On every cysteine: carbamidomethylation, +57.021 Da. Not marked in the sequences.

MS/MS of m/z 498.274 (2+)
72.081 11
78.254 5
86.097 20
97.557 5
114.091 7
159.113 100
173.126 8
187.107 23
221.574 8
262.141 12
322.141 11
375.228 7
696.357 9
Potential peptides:
1) SVLSYALDK (confidence 99%)
Molecular formula: C45H74N10O15
Monoisotopic mass: 994.5335 Da
Bond coverage: 4 of 8
Residues the ladder does not order: S1-V2, S4-A6, D8-K9
Fragment ions: 72.081 (Imm-V), 86.097 (Imm-L/I), 159.113 (a2), 187.107 (b2), 262.141 (y2), 322.141 (int SYA), 375.228 (y3), 696.357 (y6)

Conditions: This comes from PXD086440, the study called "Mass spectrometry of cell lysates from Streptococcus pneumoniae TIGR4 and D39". The study's record names Streptococcus pneumoniae TIGR4 and Streptococcus pneumoniae D39. Recorded for this sample: strain: TIGR4; genotype: wild type; material: cell lysate; extract: size-exclusion fractions 4-5, >10 kDa, SDS-PAGE band. Protease used: trypsin. The measurements were made on Q Exactive HF.